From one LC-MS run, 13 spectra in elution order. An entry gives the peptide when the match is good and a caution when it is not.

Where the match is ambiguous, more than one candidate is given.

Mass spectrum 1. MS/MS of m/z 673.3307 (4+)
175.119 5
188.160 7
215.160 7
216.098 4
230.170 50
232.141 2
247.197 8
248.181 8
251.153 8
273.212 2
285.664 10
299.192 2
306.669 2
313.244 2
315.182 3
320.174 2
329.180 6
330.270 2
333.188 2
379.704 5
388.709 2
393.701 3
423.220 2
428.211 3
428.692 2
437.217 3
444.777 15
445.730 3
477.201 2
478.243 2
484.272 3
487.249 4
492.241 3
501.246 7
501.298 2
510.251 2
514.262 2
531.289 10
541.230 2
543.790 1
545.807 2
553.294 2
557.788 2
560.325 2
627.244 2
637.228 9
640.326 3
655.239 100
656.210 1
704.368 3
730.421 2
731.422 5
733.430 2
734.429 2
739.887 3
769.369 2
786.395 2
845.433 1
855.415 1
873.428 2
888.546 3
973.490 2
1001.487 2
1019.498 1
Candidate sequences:
1. [TMT6plex]-RDS[Phospho]SESQLASTESDK[TMT6plex]PTTGR	0.90
2. [TMT6plex]-RDSS[Phospho]ESQLASTESDK[TMT6plex]PTTGR	0.10
The peaks do not settle the modification site.
Source protein: Protein ARK2N (ARK2N, Q96B23) | Taxon: Homo sapiens | Measured neutral mass: 2689.294 Da | Residues whose order the peaks leave open: R1-D2, S3-L8, S10-E12, S13-D14, P16-T17
Identified fragments for the first candidate: y1 175.119, y2 232.141, y3 333.188, y5 531.289, y6 888.546, y6^2 444.777, y8^2 545.807, y11^2 704.368, y12^2 739.887, b2 501.298, b2^2 251.153, y5-NH3 514.262, b2-NH3 484.272, b3-H3PO4^2 285.664, b4-H3PO4^2 329.180, b5-H3PO4 786.395, b5-H3PO4^2 393.701, b6-H3PO4 873.428, b6-H3PO4^2 437.217, b6-H2O^2 477.201, b7-H3PO4 1001.487, b7-H3PO4^2 501.246, b7-H2O^2 541.230, b8-H3PO4^2 557.788, internal-SDK[TMT6plex] 560.325, tag ion 230.170

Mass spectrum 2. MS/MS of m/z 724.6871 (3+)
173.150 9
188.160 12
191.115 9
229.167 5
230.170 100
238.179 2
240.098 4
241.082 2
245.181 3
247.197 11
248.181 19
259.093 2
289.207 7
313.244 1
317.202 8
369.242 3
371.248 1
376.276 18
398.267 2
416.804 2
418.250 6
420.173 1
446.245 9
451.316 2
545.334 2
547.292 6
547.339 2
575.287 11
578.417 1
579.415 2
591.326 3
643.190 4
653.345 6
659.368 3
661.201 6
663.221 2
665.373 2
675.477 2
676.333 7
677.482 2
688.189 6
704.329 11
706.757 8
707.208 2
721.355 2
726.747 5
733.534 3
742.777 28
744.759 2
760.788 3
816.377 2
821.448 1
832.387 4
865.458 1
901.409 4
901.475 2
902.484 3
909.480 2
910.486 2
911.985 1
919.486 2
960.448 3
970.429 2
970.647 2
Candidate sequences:
1. [TMT6plex]-SEEEQS[Phospho]SSS[Phospho]VK[TMT6plex]K[TMT6plex]	0.35
2. [TMT6plex]-SEEEQSSS[Phospho]S[Phospho]VK[TMT6plex]K[TMT6plex]	0.30
3. [TMT6plex]-SEEEQSS[Phospho]SS[Phospho]VK[TMT6plex]K[TMT6plex]	0.20
4. [TMT6plex]-SEEEQS[Phospho]S[Phospho]SSVK[TMT6plex]K[TMT6plex]	0.05
The peaks do not settle the modification site.
Source protein: Heterogeneous nuclear ribonucleoproteins C1/C2 (HNRNPC, P07910) | Taxon: Homo sapiens | Measured neutral mass: 2171.039 Da
Identified fragments for the first candidate: y1 376.276, y2 733.534, y3^2 416.804, b1 317.202, b2 446.245, b3 575.287, b4 704.329, b5 832.387, y4-H3PO4^2 451.316, b6-H3PO4 901.409, a1 289.207, a2 418.250, a3 547.292, a4 676.333, tag ion 230.170

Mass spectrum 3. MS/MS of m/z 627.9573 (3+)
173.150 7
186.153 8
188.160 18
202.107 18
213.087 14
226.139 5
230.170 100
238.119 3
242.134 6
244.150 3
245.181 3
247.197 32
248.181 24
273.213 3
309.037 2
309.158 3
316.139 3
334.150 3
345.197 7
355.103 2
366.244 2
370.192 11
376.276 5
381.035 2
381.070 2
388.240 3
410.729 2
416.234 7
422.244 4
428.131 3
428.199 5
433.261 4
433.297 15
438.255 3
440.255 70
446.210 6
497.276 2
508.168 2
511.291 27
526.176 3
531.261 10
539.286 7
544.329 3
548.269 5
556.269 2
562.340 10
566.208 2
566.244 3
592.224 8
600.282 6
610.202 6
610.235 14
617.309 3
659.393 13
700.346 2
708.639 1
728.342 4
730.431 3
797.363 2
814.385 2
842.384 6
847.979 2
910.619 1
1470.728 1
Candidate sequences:
1. [TMT6plex]-DADS[Phospho]QNPDAPEGK[TMT6plex]	0.99
Source protein: Coatomer subunit alpha (COPA, P53621) | Taxon: Homo sapiens | Measured neutral mass: 1880.850 Da | Residues whose order the peaks leave open: S4-D8
Identified fragments: y1 376.276, y2 433.297, y3 562.340, y4 659.393, y5 730.431, b1 345.197, b2 416.234, b3 531.261, y3-H2O 544.329, b4-H3PO4 600.282, b5-H3PO4 728.342, b6-H3PO4 842.384, a2 388.240, tag ion 230.170

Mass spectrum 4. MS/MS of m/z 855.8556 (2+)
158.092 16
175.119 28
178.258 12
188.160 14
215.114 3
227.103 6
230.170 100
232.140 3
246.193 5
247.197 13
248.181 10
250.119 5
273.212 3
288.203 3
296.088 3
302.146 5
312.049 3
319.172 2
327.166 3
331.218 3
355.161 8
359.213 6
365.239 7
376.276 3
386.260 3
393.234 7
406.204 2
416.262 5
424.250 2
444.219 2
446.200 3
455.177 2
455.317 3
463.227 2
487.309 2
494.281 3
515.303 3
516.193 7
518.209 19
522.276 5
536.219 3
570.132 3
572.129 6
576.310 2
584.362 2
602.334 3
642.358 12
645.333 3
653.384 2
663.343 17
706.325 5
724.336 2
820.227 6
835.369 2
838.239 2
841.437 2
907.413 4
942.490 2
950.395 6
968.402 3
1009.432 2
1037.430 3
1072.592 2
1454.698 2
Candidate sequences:
1. [TMT6plex]-YES[Phospho]DEDSLGSSGR	0.99
Source protein: Eukaryotic elongation factor 2 kinase (EEF2K, O00418) | Taxon: Homo sapiens | Measured neutral mass: 1709.697 Da | Residues whose order the peaks leave open: S3-D4, E5-D6
Identified fragments: y1 175.119, y2 232.140, y3 319.172, y4 406.204, y5 463.227, y6 576.310, y7 663.343, y9 907.413, b1 393.234, b2 522.276, y1-NH3 158.092, y2-NH3 215.114, y3-NH3 302.146, y5-NH3 446.200, y7-H2O 645.333, b4-H3PO4 706.325, b5-H3PO4 835.369, b6-H3PO4 950.395, b7-H3PO4 1037.430, a1 365.239, a2 494.281, tag ion 230.170

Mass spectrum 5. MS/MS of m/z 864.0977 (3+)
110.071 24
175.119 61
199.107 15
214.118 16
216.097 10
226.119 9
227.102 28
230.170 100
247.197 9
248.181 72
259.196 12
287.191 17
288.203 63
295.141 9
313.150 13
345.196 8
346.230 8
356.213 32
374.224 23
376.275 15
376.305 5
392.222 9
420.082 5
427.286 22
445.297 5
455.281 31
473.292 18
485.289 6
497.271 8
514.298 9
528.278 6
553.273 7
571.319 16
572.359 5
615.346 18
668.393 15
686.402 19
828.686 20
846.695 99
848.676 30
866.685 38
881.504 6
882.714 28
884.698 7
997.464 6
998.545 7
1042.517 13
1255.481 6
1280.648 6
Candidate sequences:
1. [TMT6plex]-GSVVNVNPT[Phospho]NTRPQSDTPEIR	0.50
2. [TMT6plex]-GSVVNVNPTNT[Phospho]RPQSDTPEIR	0.45
The peaks do not settle the modification site.
Source protein: Mitogen-activated protein kinase kinase kinase kinase 4 (MAP4K4, O95819) | Taxon: Homo sapiens | Measured neutral mass: 2589.271 Da
Identified fragments for the first candidate: y1 175.119, y2 288.203, y4 514.298, y5 615.346, y9 1042.517, b1 287.191, b2 374.224, b3 473.292, b4 572.359, b5 686.402, y4-NH3 497.271, b2-H2O 356.213, b3-H2O 455.281, b5-H2O 668.393, b7-H2O 881.504, a1 259.196, a2 346.230, a3 445.297, internal-PQS-H2O 295.141, internal-PQS 313.150, tag ion 230.170

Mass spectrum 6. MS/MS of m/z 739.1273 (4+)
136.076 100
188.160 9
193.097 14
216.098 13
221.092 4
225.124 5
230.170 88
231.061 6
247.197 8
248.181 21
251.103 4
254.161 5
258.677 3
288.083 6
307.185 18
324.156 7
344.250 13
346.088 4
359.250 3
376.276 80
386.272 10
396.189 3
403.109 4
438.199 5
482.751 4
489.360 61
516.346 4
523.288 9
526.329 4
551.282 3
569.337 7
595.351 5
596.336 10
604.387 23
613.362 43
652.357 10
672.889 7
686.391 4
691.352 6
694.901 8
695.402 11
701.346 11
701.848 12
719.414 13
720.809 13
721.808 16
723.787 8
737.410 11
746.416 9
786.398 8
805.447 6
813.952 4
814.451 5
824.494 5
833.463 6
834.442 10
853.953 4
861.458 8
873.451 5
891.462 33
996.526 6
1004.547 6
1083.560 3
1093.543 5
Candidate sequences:
1. [TMT6plex]-RGTS[Phospho]PRPPEGGLGYSQLGDDDLK[TMT6plex]	0.95
Measured neutral mass: 2952.480 Da | Residues whose order the peaks leave open: G2-R6, P7-G11, L12-G13, Y14-Q16
Identified fragments: y1 376.276, y2 489.360, y3 604.387, y4 719.414, y5 834.442, y6 891.462, y7 1004.547, b1 386.272, b6^2 482.751, b11^2 701.346, b13^2 786.398, y1-NH3 359.250, y6-H2O 873.451, b3-H2O 526.329, b4-H3PO4 613.362, b4-H3PO4^2 307.185, b5-NH3^2 396.189, b11-H3PO4^2 652.357, b13-H3PO4^2 737.410, a3 516.346, internal-GY-CO 193.097, internal-SQ 216.098, internal-GY 221.092, internal-DD 231.061, internal-YS 251.103, internal-PR 254.161, internal-GDD 288.083, internal-PPE 324.156, internal-DDD 346.088, internal-GDDD 403.109, internal-PPEGG 438.199, internal-PPEGGL 551.282, immonium Y 136.076, tag ion 230.170, b11^2 isotope 701.848

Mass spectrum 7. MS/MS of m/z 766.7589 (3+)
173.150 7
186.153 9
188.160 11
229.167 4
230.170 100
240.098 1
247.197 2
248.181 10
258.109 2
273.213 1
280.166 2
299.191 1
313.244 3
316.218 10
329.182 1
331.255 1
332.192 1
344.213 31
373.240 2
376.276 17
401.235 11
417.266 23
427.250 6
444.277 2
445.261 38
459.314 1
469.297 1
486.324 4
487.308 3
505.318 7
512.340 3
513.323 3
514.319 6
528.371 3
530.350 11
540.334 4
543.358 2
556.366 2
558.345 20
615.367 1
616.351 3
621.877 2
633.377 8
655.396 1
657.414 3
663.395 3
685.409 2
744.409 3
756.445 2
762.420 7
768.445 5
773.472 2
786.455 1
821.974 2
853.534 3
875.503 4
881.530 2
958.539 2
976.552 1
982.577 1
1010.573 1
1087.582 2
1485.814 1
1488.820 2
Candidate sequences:
1. [TMT6plex]-NTLPTK[TMT6plex]ET[Phospho]IEQEK[TMT6plex]	0.95
Source protein: Thymosin beta-10 (TMSB10, P63313) | Taxon: Homo sapiens | Measured neutral mass: 2297.255 Da | Residues whose order the peaks leave open: K6-E7
Identified fragments: y1 376.276, y2 505.318, y3 633.377, y4 762.420, y5 875.503, b1 344.213, b2 445.261, b3 558.345, b4 655.396, b5 756.445, b7^2 621.877, y2-H2O 487.308, y3-H2O 615.367, y3-NH3 616.351, y4-H2O 744.409, y6-H3PO4 958.539, y7-H3PO4 1087.582, y10-H3PO4^2 821.974, b2-H2O 427.250, b3-H2O 540.334, b8-H3PO4^2 663.395, a1 316.218, a2 417.266, a3 530.350, internal-EQ-H2O 240.098, internal-EQ 258.109, internal-TK[TMT6plex] 459.314, internal-PTK[TMT6plex] 556.366, internal-PTK[TMT6plex]E 685.409, tag ion 230.170

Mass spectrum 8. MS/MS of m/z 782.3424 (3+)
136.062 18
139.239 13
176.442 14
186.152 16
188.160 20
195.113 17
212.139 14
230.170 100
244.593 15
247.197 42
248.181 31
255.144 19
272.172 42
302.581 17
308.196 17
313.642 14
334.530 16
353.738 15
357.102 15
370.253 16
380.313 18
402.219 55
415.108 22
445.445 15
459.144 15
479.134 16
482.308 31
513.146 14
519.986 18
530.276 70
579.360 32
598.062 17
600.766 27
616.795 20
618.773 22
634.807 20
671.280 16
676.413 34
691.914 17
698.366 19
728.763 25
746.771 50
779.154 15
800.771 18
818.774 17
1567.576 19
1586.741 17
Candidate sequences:
1. [TMT6plex]-GDQPAAS[Phospho]GDSDDDEPPPLPR	0.65
2. [TMT6plex]-GDQPAASGDS[Phospho]DDDEPPPLPR	0.25
The peaks do not settle the modification site.
Source protein: Membrane-associated progesterone receptor component 1 (PGRMC1, O00264) | Taxon: Homo sapiens | Measured neutral mass: 2344.005 Da
Identified fragments for the first candidate: y2 272.172, y4 482.308, y5 579.360, y6 676.413, b2 402.219, b3 530.276, b5 698.366, y2-NH3 255.144, internal-PPL 308.196, tag ion 230.170

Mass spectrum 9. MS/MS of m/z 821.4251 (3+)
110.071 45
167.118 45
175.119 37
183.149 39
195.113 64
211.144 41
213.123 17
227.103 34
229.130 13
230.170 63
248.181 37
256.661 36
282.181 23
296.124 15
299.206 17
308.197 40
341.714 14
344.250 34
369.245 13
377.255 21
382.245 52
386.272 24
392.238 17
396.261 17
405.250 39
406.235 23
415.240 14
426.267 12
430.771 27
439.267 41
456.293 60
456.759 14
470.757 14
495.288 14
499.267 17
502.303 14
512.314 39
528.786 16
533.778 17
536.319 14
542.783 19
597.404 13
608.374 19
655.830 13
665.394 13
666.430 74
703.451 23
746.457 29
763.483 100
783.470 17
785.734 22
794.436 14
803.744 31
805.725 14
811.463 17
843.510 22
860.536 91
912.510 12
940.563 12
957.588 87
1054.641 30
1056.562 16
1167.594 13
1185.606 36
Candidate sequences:
1. [TMT6plex]-RGS[Phospho]LGEEGSEPPPPPPLPLAR	0.99
Source protein: Nuclear factor of activated T-cells, cytoplasmic 4 (NFATC4, Q14934) | Taxon: Homo sapiens | Measured neutral mass: 2461.253 Da | Residues whose order the peaks leave open: G2-P11, P16-L17, P18-A20
Identified fragments: y1 175.119, y4 456.293, y6 666.430, y7 763.483, y7^2 382.245, y8 860.536, y8^2 430.771, y9 957.588, y10 1054.641, b1 386.272, y2-NH3 229.130, y4-NH3 439.267, y7-NH3 746.457, y8-NH3 843.510, y9-NH3 940.563, b2-NH3 426.267, b3-H3PO4 512.314, b3-H3PO4^2 256.661, b5-H3PO4^2 341.714, b6-H3PO4 811.463, b6-H3PO4^2 406.235, b7-H3PO4^2 470.757, b8-H3PO4^2 499.267, b9-H3PO4^2 542.783, b11-H3PO4^2 655.830, internal-PP-CO 167.118, internal-PL-CO 183.149, internal-PP 195.113, internal-PL 211.144, internal-EP 227.103, internal-PLA 282.181, internal-PPL 308.197, internal-PPPL 405.250, internal-PPPPL 502.303, tag ion 230.170

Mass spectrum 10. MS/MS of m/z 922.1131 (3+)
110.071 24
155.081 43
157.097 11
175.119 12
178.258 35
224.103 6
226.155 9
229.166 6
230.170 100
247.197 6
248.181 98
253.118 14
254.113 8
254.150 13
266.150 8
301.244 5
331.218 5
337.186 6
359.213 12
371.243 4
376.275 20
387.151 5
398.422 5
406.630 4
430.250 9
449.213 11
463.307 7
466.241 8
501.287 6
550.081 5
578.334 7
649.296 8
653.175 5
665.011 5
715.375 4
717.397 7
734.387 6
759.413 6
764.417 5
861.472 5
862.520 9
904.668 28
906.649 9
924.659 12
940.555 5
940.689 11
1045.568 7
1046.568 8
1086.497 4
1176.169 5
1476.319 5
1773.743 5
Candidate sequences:
1. [TMT6plex]-EAAS[Phospho]SSSGTQPAPPAPASPWDSK[TMT6plex]	0.35
2. [TMT6plex]-EAASS[Phospho]SSGTQPAPPAPASPWDSK[TMT6plex]	0.20
3. [TMT6plex]-EAASSS[Phospho]SGTQPAPPAPASPWDSK[TMT6plex]	0.15
4. [TMT6plex]-EAASSSS[Phospho]GTQPAPPAPASPWDSK[TMT6plex]	0.10
The peaks do not settle the modification site.
Measured neutral mass: 2763.317 Da
Identified fragments for the first candidate: y1 376.275, y2 463.307, y3 578.334, y4 764.417, y5 861.472, b1 359.213, b2 430.250, b3 501.287, y6-NH3^2 466.241, a1 331.218, tag ion 230.170

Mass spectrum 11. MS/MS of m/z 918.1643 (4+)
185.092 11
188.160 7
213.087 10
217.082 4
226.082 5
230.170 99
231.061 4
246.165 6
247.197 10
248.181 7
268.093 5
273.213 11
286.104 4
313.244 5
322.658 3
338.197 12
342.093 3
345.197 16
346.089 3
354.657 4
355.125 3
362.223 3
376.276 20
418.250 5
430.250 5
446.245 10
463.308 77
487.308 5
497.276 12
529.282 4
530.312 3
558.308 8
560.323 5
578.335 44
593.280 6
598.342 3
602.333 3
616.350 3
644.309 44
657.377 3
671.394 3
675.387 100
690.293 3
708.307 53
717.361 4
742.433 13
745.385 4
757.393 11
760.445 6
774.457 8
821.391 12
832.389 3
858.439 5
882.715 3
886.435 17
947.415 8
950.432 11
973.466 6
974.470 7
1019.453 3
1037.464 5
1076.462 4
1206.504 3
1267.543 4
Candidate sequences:
1. [TMT6plex]-DTM[Oxidation]DLESSS[Phospho]SEEEK[TMT6plex]EDDDDALVPDSK[TMT6plex]	0.35
2. [TMT6plex]-DTM[Oxidation]DLESS[Phospho]SSEEEK[TMT6plex]EDDDDALVPDSK[TMT6plex]	0.30
3. [TMT6plex]-DTM[Oxidation]DLESSSS[Phospho]EEEK[TMT6plex]EDDDDALVPDSK[TMT6plex]	0.25
The peaks do not settle the modification site.
Source protein: Transport and Golgi organization protein 1 homolog (MIA3, Q5JRA6) | Taxon: Homo sapiens | Measured neutral mass: 3668.628 Da
Identified fragments for the first candidate: y1 376.276, y2 463.308, y3 578.335, y4 675.387, y4^2 338.197, y5 774.457, b1 345.197, b2 446.245, b3 593.280, b4 708.307, b5 821.391, b6 950.432, b7 1037.464, y3-H2O 560.323, y4-H2O 657.377, b3-CH4SO 529.282, b4-CH4SO 644.309, b4-H2O 690.293, b5-CH4SO 757.393, b6-CH4SO 886.435, b7-CH4SO 973.466, b7-H2O 1019.453, a2 418.250, internal-PD-CO 185.092, internal-PD 213.087, internal-ES 217.082, internal-DD 231.061, internal-DDD 346.089, internal-EK[TMT6plex] 487.308, internal-EEK[TMT6plex]-H2O 598.342, internal-K[TMT6plex]ED 602.333, internal-EEK[TMT6plex] 616.350, internal-K[TMT6plex]EDD 717.361, tag ion 230.170

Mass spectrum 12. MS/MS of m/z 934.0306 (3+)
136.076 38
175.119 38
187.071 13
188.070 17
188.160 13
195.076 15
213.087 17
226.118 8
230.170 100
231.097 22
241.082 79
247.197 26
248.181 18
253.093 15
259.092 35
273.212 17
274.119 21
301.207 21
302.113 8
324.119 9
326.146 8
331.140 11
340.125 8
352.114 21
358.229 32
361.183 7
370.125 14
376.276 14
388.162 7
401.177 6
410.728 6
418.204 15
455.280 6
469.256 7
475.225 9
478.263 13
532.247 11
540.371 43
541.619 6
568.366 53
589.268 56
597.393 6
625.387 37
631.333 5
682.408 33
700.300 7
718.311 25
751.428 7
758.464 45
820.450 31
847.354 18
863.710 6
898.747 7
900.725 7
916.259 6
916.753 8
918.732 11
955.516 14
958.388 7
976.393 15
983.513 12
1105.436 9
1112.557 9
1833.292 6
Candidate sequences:
1. [TMT6plex]-AGPLGGS[Phospho]SY[Phospho]EEEEEEEEGGGGGER	0.40
2. [TMT6plex]-AGPLGGS[Phospho]S[Phospho]YEEEEEEEEGGGGGER	0.40
3. [TMT6plex]-AGPLGGSS[Phospho]Y[Phospho]EEEEEEEEGGGGGER	0.20
The peaks do not settle the modification site.
Source protein: Nectin-1 (NECTIN1, Q15223) | Taxon: Homo sapiens | Measured neutral mass: 2799.070 Da
Identified fragments for the first candidate: y1 175.119, y3 361.183, y4 418.204, y5 475.225, y6 532.247, y7 589.268, y8 718.311, y9 847.354, y10 976.393, y11 1105.436, b1 301.207, b2 358.229, b3 455.280, b4 568.366, b5 625.387, b6 682.408, y4-NH3 401.177, y8-H2O 700.300, y10-H2O 958.388, b7-H3PO4 751.428, a1 273.212, a4 540.371, a5 597.393, immonium Y 136.076, tag ion 230.170

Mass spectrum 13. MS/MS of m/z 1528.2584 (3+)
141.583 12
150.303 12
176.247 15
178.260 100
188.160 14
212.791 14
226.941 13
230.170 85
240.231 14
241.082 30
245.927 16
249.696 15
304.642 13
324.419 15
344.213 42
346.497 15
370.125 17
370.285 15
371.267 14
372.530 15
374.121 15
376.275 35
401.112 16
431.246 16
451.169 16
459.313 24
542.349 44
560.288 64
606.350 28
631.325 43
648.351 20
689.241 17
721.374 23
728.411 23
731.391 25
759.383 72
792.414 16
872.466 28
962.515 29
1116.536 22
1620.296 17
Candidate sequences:
1. [TMT6plex]-NSEAQLEDEEEEEEDGLSEEC[Carbamidomethyl]EEEESES[Phospho]FADM[Oxidation]M[Oxidation]K[TMT6plex]	0.40
2. [TMT6plex]-NSEAQLEDEEEEEEDGLSEEC[Carbamidomethyl]EEEES[Phospho]ESFADM[Oxidation]M[Oxidation]K[TMT6plex]	0.15
3. [TMT6plex]-NSEAQLEDEEEEEEDGLS[Phospho]EEC[Carbamidomethyl]EEEESESFADM[Oxidation]M[Oxidation]K[TMT6plex]	0.05
The peaks do not settle the modification site.
Measured neutral mass: 4581.753 Da
Identified fragments for the first candidate: y1 376.275, b1 344.213, b2 431.246, b3 560.288, b4 631.325, b5 759.383, b6 872.466, b8 1116.536, y2-CH4SO 459.313, y3-CH4SO 606.350, y4-CH4SO 721.374, y5-CH4SO 792.414, a5 731.391, internal-EDE 374.121, tag ion 230.170

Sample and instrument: Sample organism: Homo sapiens. Urea lysis, TCEP/chloroacetamide, Lys-C/trypsin digestion, HLB desalting; TiO2 phosphopeptide enrichment; TMT6plex labelling, pooling, high-pH RP fractionation; nLC1000 with 50 cm EasySpray C18, 70 min gradient, Orbitrap Fusion Lumos DDA positive mode, HCD. Sample details: strain: SGBS; material: preadipocyte cells; extract: TiO2-enriched phosphopeptides; multiplexed conditions: control and GPR146 knockdown, 3 replicates each. Peptides were generated by digestion with trypsin. Setup: Orbitrap Fusion Lumos, HCD.